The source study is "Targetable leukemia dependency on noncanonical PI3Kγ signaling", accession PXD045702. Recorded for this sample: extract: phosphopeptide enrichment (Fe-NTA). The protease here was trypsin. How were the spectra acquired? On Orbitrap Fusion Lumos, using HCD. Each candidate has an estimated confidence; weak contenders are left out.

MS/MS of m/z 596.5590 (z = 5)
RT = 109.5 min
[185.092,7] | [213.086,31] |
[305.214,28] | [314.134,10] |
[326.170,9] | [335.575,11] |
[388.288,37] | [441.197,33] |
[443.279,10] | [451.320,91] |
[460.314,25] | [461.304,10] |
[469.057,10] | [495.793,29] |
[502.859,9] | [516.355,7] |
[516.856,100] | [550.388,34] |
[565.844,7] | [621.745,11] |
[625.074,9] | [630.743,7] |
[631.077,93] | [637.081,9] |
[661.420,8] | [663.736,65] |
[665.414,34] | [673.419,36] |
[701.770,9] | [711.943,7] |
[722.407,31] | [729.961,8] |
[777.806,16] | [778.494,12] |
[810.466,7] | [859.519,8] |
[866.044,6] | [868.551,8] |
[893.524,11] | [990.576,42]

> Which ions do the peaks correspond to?
185.09 (int(PD-CO)), 213.09 (int(PD)), 305.21 (whole tag), 314.13 (int(PTD)), 326.17 (int(PDL)), 441.20 (int(PDLD)), 451.32 (y1), 460.31 (b3-H3PO4²⁺), 495.79 (y6²⁺), 516.86 (b4-H3PO4²⁺), 550.39 (y2), 565.84 (b4²⁺), 661.42 (int(DLK(+304.21))), 663.74 (b9³⁺), 665.41 (y3), 673.42 (b7-H3PO4²⁺), 711.94 (y7²⁺), 722.41 (b7²⁺), 729.96 (b8-H3PO4²⁺), 778.49 (y4), 810.47 (b13³⁺), 859.52 (int(PTDLK(+304.21))), 893.52 (y5), 990.58 (y6)

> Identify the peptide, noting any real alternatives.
{"(+304.21)-K(+304.21)LS(+79.97)LPTDLK(+304.21)PDLDVK(+304.21)": 0.99}

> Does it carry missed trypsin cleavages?
It contains 1, located after K1.

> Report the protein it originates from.
Syntaxin-binding protein 5 (STXBP5, Q5T5C0), residues 757 to 771.

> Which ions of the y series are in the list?
y1, y2, y3, y4, y5, y6 and y7.

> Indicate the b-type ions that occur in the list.
b4, b7, b9 and b13.